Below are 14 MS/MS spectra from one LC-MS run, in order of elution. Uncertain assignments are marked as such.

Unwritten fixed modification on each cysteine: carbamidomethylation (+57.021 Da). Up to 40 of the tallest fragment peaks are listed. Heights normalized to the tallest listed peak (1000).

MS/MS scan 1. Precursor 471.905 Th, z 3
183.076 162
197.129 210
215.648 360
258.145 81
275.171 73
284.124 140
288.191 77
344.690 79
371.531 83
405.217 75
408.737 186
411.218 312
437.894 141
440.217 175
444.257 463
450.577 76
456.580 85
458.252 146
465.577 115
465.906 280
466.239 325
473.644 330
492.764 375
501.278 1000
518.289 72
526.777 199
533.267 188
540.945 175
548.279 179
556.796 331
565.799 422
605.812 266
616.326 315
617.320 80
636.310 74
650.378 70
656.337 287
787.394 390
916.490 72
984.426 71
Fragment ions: [(215.65, "y3++"), (344.69, "y5++"), (408.74, "y6++"), (444.26, "y7++"), (501.28, "y8++"), (565.80, "y9++"), (616.33, "y10++"), (411.22, "y10+++"), (183.08, "b2"), (284.12, "b3"), (984.43, "b9"), (492.76, "y8-NH3++"), (556.80, "y9-H2O++"), (465.91, "prec-H2O+++"), (258.15, "int KE"), (466.24, "prec-H2O+++ M+1")]
Candidate sequences:
  [Gln->pyro-Glu]-QATENAKEEVRR: 90%
Mods: cyclisation to pyroglutamate on the N-terminus; Theoretical neutral mass: 1412.7008 Da; From protein: Elongation factor 1-gamma (EEF1G, P26641); Order not fixed by the main ion series: Q1-A2, V10-R12

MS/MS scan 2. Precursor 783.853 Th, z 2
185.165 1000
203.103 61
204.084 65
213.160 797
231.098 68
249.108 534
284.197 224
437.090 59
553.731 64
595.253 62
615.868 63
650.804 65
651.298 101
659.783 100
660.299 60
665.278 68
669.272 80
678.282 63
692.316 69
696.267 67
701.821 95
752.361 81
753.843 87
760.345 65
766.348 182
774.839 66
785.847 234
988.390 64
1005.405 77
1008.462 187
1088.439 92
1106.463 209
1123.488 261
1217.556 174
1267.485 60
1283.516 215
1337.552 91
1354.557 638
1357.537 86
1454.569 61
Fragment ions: [(249.11, "y2"), (1008.46, "y10"), (1123.49, "y11"), (1283.52, "y12"), (1354.56, "y13"), (213.16, "b2"), (284.20, "b3"), (1217.56, "b12"), (231.10, "y2-H2O"), (1106.46, "y11-NH3"), (553.73, "y11-NH3++"), (669.27, "y13-NH3++"), (650.80, "b13-H2O++"), (651.30, "b13-NH3++"), (701.82, "b14-NH3++"), (185.17, "a2"), (203.10, "int TT")]
Candidate sequences:
  IVACDGKNTGSNTTE: 90%
Mods: only the fixed ones; Theoretical neutral mass: 1565.6992 Da; From protein: Transcription initiation factor IIA subunit 2 (GTF2A2, P52657); Order not fixed by the main ion series: I1-V2, G6-N12, T14-E15

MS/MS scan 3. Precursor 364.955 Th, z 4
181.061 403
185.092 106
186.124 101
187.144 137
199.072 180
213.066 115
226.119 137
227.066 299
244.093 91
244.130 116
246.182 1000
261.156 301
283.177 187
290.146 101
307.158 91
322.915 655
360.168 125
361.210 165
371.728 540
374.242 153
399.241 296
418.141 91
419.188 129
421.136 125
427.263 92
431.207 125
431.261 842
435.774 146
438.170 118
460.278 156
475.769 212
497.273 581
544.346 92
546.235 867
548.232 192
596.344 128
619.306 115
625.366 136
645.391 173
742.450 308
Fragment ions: [(246.18, "y2"), (361.21, "y3"), (460.28, "y4"), (645.39, "y6"), (742.45, "y7"), (371.73, "y7++"), (435.77, "y8++"), (427.26, "y8-NH3++"), (227.07, "b2-H2O"), (283.18, "int KPG"), (497.27, "int PGKVD"), (596.34, "int PGKVDV")]
Candidate sequences:
  EDQTLKPGKVDVK: 99%
Mods: none; Theoretical neutral mass: 1455.7933 Da; From protein: Melanoma-derived growth regulatory protein (MIA, Q16674); Order not fixed by the main ion series: E1-L5, G8-K9, V12-K13
Likely interfering peptide: KCAADLGLNK, charge 3, m/z 363.86; its peaks: y2 261.16, b3 360.17, y3 374.24, b4 431.21, y4 431.26, y5 544.35, b5 546.24

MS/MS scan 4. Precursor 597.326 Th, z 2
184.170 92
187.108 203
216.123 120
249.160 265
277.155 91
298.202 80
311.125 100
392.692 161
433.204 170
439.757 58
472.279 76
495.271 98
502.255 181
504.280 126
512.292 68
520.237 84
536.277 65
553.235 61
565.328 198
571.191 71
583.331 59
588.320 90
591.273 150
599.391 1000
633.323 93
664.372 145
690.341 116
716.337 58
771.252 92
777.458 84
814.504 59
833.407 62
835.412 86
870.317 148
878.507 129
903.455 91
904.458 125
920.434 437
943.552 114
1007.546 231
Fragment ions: [(536.28, "y4"), (664.37, "y5"), (777.46, "y6"), (878.51, "y7"), (439.76, "y7++"), (1007.55, "y8"), (504.28, "y8++"), (187.11, "b2"), (472.28, "y4-CH4SO"), (814.50, "y7-CH4SO"), (943.55, "y8-CH4SO"), (495.27, "y8-H2O++"), (565.33, "prec-CH4SO++"), (588.32, "prec-H2O++")]
Candidate sequences:
  SVETLKEM[Oxidation]IK: 99%
Mods: oxidation on M8; Theoretical neutral mass: 1192.6373 Da; From protein: Pyruvate kinase PKM (PKM, P14618); Order not fixed by the main ion series: S1-V2, E7-K10

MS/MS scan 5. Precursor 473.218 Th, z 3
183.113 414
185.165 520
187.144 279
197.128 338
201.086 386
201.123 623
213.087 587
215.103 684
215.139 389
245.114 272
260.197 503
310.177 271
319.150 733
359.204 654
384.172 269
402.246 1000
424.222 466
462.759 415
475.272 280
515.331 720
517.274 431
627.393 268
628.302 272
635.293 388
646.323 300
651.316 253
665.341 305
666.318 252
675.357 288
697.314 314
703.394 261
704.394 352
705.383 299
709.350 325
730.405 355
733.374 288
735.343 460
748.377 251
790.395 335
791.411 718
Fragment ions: [(402.25, "y3"), (515.33, "y4"), (675.36, "y5"), (790.40, "y6"), (384.17, "b3")]
Candidate sequences:
  VHM[Oxidation]PM[Oxidation]DCINIR: 99%
Mods: oxidation on M3 and oxidation on M5; Theoretical neutral mass: 1416.6312 Da; From protein: Pleckstrin homology domain-containing family B member 2 (PLEKHB2, Q96CS7); Order not fixed by the main ion series: V1-M3, P4-M5, N9-R11

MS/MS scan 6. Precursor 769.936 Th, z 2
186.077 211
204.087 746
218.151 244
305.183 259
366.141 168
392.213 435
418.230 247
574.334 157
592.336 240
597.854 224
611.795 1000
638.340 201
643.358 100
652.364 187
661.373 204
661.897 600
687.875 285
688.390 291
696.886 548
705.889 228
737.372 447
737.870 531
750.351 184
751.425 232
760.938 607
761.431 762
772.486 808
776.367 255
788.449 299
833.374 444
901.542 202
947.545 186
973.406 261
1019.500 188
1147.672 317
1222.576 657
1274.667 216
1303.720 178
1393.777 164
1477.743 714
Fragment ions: [(218.15, "y2"), (305.18, "y3"), (392.21, "y4"), (592.34, "y6"), (788.45, "y8"), (901.54, "y9"), (597.85, "y11++"), (661.90, "y12++"), (638.34, "b5"), (751.43, "b6"), (947.55, "b8"), (1147.67, "b10"), (574.33, "b10++"), (661.37, "b12++"), (696.89, "b13++"), (1303.72, "b12-H2O"), (652.36, "b12-H2O++"), (687.88, "b13-H2O++"), (760.94, "prec-H2O++"), (761.43, "prec-NH3++")]
Candidate sequences:
  SEKHRLPVSLSSAK: 99%
Mods: none; Theoretical neutral mass: 1537.8576 Da; From protein: Fibroblast growth factor 19 (FGF19, O95750); Order not fixed by the main ion series: S1-E2, H4-R5, P7-V8, S9-L10

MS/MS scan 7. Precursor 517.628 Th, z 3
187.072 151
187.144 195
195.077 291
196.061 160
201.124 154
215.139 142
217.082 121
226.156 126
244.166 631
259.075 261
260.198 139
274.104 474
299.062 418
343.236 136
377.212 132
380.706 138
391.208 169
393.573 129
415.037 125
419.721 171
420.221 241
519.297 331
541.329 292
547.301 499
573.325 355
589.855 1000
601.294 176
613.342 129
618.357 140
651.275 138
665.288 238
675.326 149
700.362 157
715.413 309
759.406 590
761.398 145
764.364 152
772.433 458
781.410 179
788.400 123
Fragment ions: [(541.33, "y9++"), (589.86, "y10++"), (274.10, "b3")]
Candidate sequences:
  SGEVPPQKLQALQR: 60%

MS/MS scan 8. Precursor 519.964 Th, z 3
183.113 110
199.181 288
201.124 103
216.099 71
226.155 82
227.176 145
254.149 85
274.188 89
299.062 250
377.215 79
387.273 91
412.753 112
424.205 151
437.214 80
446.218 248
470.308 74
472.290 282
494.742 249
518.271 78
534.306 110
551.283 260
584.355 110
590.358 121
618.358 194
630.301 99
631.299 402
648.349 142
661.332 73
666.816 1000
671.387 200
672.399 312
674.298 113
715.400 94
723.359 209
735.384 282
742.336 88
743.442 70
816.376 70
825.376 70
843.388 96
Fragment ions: [(274.19, "y2"), (387.27, "y3"), (534.31, "y4"), (648.35, "y5"), (735.38, "y6"), (715.40, "y12++"), (226.16, "b2"), (470.31, "y4-CH4SO"), (584.36, "y5-CH4SO"), (671.39, "y6-CH4SO")]
Candidate sequences:
  KPKVEQLSNM[Oxidation]IVR: 90%
Mods: oxidation on M10; Theoretical neutral mass: 1556.8708 Da; From protein: Transforming growth factor beta-1 proprotein (TGFB1, P01137); Order not fixed by the main ion series: K3-L7, V12-R13

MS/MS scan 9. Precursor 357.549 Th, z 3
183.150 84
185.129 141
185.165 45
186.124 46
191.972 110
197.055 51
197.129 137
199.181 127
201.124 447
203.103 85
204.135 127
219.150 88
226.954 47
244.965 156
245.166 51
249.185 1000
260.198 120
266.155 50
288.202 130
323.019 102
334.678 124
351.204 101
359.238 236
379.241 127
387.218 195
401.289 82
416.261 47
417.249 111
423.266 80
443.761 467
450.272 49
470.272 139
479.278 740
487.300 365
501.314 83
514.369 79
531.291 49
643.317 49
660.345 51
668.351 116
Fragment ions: [(266.16, "y4++"), (660.35, "y5"), (387.22, "y6++"), (443.76, "y7++"), (479.28, "y8++"), (185.13, "b2"), (643.32, "y5-NH3"), (470.27, "y8-H2O++")]
Candidate sequences:
  IALLEEARR: 99%
Mods: none; Theoretical neutral mass: 1069.6244 Da; From protein: Ezrin (EZR, P15311); Order not fixed by the main ion series: E6-R9

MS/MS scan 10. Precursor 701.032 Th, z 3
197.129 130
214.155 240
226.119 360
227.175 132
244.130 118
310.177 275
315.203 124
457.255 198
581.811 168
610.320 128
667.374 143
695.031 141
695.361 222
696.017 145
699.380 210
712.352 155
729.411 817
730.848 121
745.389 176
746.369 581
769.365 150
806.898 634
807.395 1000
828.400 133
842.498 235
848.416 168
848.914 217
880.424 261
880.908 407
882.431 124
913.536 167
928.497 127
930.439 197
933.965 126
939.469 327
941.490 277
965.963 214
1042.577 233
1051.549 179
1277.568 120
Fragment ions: [(769.37, "y6"), (939.47, "y8"), (928.50, "b8"), (581.81, "b10++"), (610.32, "b11++"), (695.03, "prec-H2O+++"), (695.36, "prec-NH3+++")]
Candidate sequences:
  LRHLYTSGPHGLSSCFLR: 60%

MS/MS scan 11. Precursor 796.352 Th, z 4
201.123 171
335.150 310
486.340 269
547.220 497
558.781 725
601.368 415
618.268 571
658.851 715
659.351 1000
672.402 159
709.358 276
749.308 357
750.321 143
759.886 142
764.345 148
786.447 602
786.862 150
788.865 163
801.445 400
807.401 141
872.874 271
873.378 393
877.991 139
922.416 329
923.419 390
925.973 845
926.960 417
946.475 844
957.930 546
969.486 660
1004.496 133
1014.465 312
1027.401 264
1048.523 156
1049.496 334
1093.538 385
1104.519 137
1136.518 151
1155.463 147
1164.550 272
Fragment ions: [(335.15, "y2"), (547.22, "y4"), (618.27, "y5"), (749.31, "y6"), (1027.40, "y8"), (1155.46, "y9"), (872.87, "b15++"), (922.42, "b16++"), (957.93, "b17++"), (1014.47, "b18++"), (873.38, "b15++ M+1")]
Candidate sequences:
  KLCADQECSHPISM[Oxidation]AVALQDYMAPDCR: 90%
Mods: oxidation on M14; Theoretical neutral mass: 3181.3759 Da; From protein: Melanoma-derived growth regulatory protein (MIA, Q16674); Order not fixed by the main ion series: K1-A15, D20-Y21, P24-D25, C26-R27

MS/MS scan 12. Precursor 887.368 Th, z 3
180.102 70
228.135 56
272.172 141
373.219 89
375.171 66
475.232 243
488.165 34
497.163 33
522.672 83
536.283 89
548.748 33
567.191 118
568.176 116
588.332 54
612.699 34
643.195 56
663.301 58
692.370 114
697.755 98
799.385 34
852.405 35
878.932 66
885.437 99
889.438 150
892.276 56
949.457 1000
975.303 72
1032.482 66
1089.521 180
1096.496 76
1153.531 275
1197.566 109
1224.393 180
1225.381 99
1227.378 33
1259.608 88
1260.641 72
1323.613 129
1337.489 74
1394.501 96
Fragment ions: [(272.17, "y2"), (373.22, "y3"), (536.28, "y4"), (692.37, "y6"), (852.41, "y7"), (949.46, "y8"), (475.23, "y8++"), (1096.50, "y9"), (548.75, "y9++"), (1153.53, "y10"), (1323.61, "y12"), (892.28, "b8"), (1224.39, "b11"), (1337.49, "b12"), (1394.50, "b13"), (1089.52, "y10-CH4SO"), (643.20, "b6-H2O"), (975.30, "b9-H2O"), (228.14, "int GLG"), (375.17, "int GLGM[Oxidation]")]
Candidate sequences:
  EPGCGCCATCALGLGM[Oxidation]PCGVYTPR: 99%
Mods: oxidation on M16; Theoretical neutral mass: 2659.0780 Da; From protein: Insulin-like growth factor-binding protein 4 (IGFBP4, P22692); Order not fixed by the main ion series: E1-A8, T9-A11, G19-V20, P23-R24

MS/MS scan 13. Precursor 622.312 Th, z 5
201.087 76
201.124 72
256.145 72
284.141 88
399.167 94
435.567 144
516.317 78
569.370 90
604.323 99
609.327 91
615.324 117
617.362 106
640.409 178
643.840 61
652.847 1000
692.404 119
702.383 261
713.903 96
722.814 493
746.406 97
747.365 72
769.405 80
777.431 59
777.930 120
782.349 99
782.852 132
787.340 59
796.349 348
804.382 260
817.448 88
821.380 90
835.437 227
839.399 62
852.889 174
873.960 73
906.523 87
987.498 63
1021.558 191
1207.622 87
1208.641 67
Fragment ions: [(692.40, "y6"), (906.52, "y8"), (1021.56, "y9"), (1207.62, "y10"), (604.32, "y10++"), (652.85, "y11++"), (435.57, "y11+++"), (702.38, "y12++"), (201.09, "b2"), (722.81, "b13++"), (796.35, "b14++"), (852.89, "b15++"), (643.84, "y11-H2O++"), (787.34, "b14-H2O++"), (201.12, "int LS"), (256.15, "int PW-CO"), (284.14, "int PW"), (399.17, "int PWD")]
Candidate sequences:
  AEGDGKM[Oxidation]HITLCDFIVPWDTLSTTQKK: 90%
Mods: oxidation on M7; Theoretical neutral mass: 3106.5104 Da; From protein: Metalloproteinase inhibitor 2 (TIMP2, P16035); Order not fixed by the main ion series: A1-E2, G3-D13, T20-L21, S22-K27

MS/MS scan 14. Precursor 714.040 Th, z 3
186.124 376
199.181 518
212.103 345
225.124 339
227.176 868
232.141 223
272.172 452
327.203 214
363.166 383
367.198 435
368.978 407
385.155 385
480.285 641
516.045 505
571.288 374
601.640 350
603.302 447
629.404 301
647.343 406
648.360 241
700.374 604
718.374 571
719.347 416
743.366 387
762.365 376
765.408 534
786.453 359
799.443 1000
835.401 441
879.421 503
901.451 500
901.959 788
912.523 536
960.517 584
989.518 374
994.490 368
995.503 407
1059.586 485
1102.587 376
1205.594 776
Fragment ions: [(232.14, "y2"), (647.34, "y6"), (718.37, "y7"), (994.49, "y9"), (1205.59, "y11"), (603.30, "y11++"), (367.20, "b4"), (480.29, "b5"), (765.41, "b8"), (700.37, "y7-H2O")]
Candidate sequences:
  [Acetyl]-PGGLLLGDVAPNFEANTTVGR: 90%
Mods: acetylation on the N-terminus; Theoretical neutral mass: 2139.0960 Da; From protein: Peroxiredoxin-6 (PRDX6, P30041); Order not fixed by the main ion series: P1-L4, L6-D8, V9-A10, P11-N12, F13-E14, N16-V19, G20-R21

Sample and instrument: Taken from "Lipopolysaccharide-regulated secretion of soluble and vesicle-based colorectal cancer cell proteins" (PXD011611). This one is from Homo sapiens. The sample: health: colorectal cancer. The digestion used trypsin. Spectra were recorded on Q Exactive using HCD fragmentation.